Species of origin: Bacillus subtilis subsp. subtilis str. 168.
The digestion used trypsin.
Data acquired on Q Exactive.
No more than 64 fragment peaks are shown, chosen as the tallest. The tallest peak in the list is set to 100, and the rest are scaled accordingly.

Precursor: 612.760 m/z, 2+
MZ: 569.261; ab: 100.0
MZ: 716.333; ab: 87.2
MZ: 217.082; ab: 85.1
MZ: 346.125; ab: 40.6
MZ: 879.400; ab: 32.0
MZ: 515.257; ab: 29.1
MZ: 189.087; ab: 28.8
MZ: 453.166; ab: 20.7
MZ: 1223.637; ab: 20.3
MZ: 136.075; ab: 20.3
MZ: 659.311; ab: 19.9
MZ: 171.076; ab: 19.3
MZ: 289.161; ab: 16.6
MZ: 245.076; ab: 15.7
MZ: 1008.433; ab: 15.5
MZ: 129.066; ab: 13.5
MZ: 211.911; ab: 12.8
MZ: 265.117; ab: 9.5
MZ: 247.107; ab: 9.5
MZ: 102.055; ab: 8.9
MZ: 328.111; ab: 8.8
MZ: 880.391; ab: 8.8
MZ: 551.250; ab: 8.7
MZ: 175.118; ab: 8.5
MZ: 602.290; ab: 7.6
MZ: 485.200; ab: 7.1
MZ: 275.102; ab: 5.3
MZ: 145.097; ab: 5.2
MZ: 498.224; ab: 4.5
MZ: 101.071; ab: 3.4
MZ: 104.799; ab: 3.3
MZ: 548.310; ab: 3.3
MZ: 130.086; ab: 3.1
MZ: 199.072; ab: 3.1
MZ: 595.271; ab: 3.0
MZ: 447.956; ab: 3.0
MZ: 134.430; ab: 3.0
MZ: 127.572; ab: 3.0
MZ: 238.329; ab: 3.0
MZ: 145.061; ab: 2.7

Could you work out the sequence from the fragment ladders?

The precursor sits at m/z 612.760 with charge 2+, so the neutral mass is 1223.505 Da.

In the y series, reading runs from the C-terminus and begins at water plus a proton (19.018):
y1 175.118: +156.100 = R
y2 289.161: +114.043 = N
y4 515.257: +226.096 = possibly E + P (order not shown)
y5 602.290: +87.033 = S
y6 659.311: +57.021 = G
y7 716.333: +57.022 = G
y8 879.400: +163.067 = Y
y9 1008.433: +129.033 = E
From the last y ion up to MH+: 216.08 = possibly C + L/I, or D + T, or E + S (order not shown)

b series, reading in from the N-terminus, initial value a proton (1.007):
b2 217.082: +216.075 = possibly C + L/I, or D + T, or E + S (order not shown)
b3 346.125: +129.043 = E

That gives (216.075 Da)EYGGS(226.096 Da)NR; these steps do not settle the rest.

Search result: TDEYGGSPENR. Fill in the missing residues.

TD weighs 216.075, for the gap of 216.075.
PE weighs 226.095, for the gap of 226.096.
The whole peptide comes to 1223.505 Da, against 1223.505 measured.

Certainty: almost certain
Annotation:
- 102.055: imm E
- 136.075: imm Y
- 145.061: internal GS
- 175.118: y1
- 189.087: a2
- 199.072: b2-H2O
- 217.082: b2
- 245.076: internal DE
- 289.161: y2
- 328.111: b3-H2O
- 346.125: b3
- 515.257: y4
- 602.290: y5
- 659.311: y6
- 716.333: y7
- 879.400: y8
- 1008.433: y9